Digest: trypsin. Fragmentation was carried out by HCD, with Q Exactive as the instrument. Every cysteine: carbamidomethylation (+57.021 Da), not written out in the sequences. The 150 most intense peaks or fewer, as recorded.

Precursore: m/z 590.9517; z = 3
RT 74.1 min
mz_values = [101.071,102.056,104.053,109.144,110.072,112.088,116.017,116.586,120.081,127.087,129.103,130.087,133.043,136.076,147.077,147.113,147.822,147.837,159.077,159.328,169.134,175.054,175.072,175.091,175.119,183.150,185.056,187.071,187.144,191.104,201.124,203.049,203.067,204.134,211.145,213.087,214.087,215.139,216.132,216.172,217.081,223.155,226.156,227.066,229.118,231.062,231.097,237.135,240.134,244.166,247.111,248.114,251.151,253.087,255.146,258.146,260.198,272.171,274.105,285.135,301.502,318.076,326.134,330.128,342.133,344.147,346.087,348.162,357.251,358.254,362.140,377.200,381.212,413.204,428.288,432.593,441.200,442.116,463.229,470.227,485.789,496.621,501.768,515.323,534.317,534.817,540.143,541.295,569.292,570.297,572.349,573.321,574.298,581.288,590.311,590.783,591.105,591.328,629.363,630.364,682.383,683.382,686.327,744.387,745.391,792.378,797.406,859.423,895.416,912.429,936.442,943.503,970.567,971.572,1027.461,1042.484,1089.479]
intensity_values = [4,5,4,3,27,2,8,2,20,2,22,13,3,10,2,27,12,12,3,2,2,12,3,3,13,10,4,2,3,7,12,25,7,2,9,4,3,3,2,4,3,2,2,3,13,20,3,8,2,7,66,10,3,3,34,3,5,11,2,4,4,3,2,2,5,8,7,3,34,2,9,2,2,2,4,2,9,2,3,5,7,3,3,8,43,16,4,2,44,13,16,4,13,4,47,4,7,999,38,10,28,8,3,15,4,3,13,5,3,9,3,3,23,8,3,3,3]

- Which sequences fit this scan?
  KPDEVLDDDDGGSAPLK
How sure: 0.99

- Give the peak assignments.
  102.056 E immonium, 129.103 y1-H2O, 130.087 y1-NH3, 147.113 y1, 226.156 b2, 260.198 y2, 326.134 DEV-H2O internal, 342.133 PDE internal, 344.147 DEV internal, 346.087 DDD internal, 357.251 y3, 358.254 y3 M+1, 428.288 y4, 441.200 PDEV internal, 470.227 b4, 515.323 y5, 569.292 b5, 570.297 b5 M+1, 572.349 y6, 629.363 y7, 630.364 y7 M+1, 682.383 b6, 683.382 b6 M+1, 744.387 y8, 745.391 y8 M+1, 797.406 b7, 859.423 y9, 895.416 b8-NH3, 912.429 b8, 1027.461 b9, 1089.479 y11